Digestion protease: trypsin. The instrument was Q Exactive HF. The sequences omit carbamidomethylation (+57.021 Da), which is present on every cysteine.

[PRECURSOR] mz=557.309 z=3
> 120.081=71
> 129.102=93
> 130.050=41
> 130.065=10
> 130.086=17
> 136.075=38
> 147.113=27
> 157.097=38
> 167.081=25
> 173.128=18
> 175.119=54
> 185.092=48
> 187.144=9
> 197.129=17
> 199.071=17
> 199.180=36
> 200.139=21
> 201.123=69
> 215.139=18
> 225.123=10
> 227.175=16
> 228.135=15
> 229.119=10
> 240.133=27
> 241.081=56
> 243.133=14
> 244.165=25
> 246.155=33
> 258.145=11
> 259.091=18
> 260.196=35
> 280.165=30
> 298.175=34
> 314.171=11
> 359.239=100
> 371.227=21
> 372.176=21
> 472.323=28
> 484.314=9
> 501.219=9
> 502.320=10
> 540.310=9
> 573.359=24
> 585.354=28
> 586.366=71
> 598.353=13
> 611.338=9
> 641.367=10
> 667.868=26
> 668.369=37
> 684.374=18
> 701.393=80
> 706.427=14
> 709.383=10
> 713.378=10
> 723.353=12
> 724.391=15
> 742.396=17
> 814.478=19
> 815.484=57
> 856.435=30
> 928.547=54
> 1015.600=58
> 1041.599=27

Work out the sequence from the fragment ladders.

Precursor m/z 557.309 at 3+ works out to 1668.905 Da neutral mass.

y series read C-terminus first; origin at water plus a proton (19.018):
y1 175.119: +156.101 = R
y2 246.155: +71.036 = A
y3 359.239: +113.084 = L/I
y4 472.323: +113.084 = L/I
y5 586.366: +114.043 = N
y6 701.393: +115.027 = D
y7 814.478: +113.085 = L/I
y9 1041.599: +227.121 = perhaps A + R, or L/I + N, or Q + V (order unknown)
From the end of the y ladder to the whole peptide (MH+): 628.31 = an unresolved gap

Here is the b series, read from the N-terminus and starting from a proton (1.007):
b1 130.050: +129.043 = a gap consistent with E
b2 259.091: +129.041 = E
b3 372.176: +113.085 = L/I
b4 501.219: +129.043 = E
b6 742.396: +241.177 = perhaps K + L/I (order unknown)
b7 856.435: +114.039 = N

Between the cleavages of b 501.219 and y 1041.599, by the precursor mass: 128.10 = K
Between the cleavages of b 742.396 and y 1041.599, by the precursor mass: 113.08 = L/I

These singly charged ions give only part of the sequence: {129.043}ELEKLNLDNLLAR. Any L could be I.

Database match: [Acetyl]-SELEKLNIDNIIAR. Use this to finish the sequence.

[Acetyl]-S weighs 129.043, for the gap of 129.043.
Calculated mass 1668.905 Da; observed 1668.905 Da.

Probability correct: 99%
Marked peaks: 130.050: b(1) | 175.119: y(1) | 241.081: b(2)-H2O | 246.155: y(2) | 259.091: b(2) | 359.239: y(3) | 371.227: internal LEK | 372.176: b(3) | 472.323: y(4) | 484.314: internal LEKL | 501.219: b(4) | 585.354: y(10)++ | 586.366: y(5) | 701.393: y(6) | 724.391: b(6)-H2O | 742.396: b(6) | 814.478: y(7) | 856.435: b(7) | 1041.599: y(9)
Another precursor seems to contribute: PSLLEALELK (2+), giving 147.113: y(1) | 185.092: b(2) | 260.196: y(2) | 298.175: b(3) | 502.320: y(4) | 573.359: y(5) | 611.338: b(6) | 815.484: y(7) | 1015.600: y(9)